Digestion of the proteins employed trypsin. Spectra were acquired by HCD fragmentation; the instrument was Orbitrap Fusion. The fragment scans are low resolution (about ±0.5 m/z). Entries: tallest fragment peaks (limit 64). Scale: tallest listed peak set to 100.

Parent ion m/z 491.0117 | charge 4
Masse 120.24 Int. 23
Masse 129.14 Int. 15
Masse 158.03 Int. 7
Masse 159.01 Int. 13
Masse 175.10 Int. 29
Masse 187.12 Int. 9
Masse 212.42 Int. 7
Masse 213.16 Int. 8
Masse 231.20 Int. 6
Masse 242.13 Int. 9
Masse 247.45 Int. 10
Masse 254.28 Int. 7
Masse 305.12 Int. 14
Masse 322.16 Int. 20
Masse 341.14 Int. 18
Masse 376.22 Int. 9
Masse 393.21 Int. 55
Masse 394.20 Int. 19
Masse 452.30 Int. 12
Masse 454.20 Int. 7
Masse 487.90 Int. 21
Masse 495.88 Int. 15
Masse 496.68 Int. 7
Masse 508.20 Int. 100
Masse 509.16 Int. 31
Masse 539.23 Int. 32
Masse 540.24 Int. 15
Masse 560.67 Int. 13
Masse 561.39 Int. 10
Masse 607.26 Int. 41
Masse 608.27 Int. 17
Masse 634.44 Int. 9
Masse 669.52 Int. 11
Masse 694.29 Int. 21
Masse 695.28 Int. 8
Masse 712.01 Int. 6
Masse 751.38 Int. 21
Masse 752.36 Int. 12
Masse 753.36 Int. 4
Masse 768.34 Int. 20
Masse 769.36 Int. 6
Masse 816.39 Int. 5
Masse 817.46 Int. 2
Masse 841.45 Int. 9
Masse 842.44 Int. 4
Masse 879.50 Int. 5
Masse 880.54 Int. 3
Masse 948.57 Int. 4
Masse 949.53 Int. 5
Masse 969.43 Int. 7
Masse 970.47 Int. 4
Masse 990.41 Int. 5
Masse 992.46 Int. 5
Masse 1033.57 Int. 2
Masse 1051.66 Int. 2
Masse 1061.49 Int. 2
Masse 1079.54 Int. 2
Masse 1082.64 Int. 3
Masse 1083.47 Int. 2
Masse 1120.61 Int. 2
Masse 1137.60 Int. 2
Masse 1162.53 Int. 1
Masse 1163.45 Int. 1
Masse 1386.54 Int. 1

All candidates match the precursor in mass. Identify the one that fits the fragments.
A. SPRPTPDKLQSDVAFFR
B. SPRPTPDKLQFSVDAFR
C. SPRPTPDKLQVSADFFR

Option B.

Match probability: 99%
Peak labels: 158.03: y1-NH3, 175.10: y1, 305.12: y2-NH3, 322.16: y2, 341.14: b3, 376.22: b7++ or y3-NH3, 393.21: y3, 394.20: y3 iso1, 452.30: b12+++, 487.90: b9-H2O++, 508.20: y4, 509.16: y4 iso1, 539.23: b5, 540.24: b5 iso1, 560.67: b10++, 607.26: y5, 608.27: y5 iso1, 634.44: b11++, 694.29: y6, 695.28: y6 iso1, 712.01: y12++, 751.38: b7, 752.36: b7 iso1, 841.45: y7, 842.44: y7 iso1, 879.50: b8, 880.54: b8 iso1, 969.43: y8, 970.47: y8 iso1, 992.46: b9, 1082.64: y9, 1083.47: y9 iso1, 1120.61: b10